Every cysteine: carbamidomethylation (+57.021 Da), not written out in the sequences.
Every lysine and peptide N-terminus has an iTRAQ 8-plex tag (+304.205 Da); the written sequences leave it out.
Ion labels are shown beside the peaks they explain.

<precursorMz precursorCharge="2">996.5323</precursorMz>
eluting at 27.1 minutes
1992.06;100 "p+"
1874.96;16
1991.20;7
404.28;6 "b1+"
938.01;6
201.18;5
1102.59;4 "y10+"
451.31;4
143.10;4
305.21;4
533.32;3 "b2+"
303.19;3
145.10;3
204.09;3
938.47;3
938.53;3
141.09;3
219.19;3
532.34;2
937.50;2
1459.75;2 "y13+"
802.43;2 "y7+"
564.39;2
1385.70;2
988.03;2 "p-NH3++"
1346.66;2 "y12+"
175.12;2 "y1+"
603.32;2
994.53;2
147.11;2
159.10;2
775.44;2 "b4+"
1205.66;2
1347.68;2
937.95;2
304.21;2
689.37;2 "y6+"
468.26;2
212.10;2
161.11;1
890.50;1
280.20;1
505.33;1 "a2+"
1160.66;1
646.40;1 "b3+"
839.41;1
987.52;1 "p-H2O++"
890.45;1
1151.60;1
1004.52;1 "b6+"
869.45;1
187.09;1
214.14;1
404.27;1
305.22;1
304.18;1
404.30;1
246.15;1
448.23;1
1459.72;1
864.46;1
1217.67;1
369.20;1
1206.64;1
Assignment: VEIEDNSVLQISGER
ID confidence: 90%
Modified residues: only the fixed ones; Monoisotopic mass: 1991.0478 Da; Share of listed intensity explained: 53%; Cleavages seen: 9 of 14; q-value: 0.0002; Measured neutral mass: 1991.050 Da

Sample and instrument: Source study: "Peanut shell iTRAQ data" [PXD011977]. The sample under study is from Arachis hypogaea. Sample conditions: run type: fraction series; material: shell; extract: high-pH reversed-phase peptide fraction; itraq channels: mixed treatment conditions. Enzyme used for proteolysis: trypsin. The data come from TripleTOF 5600.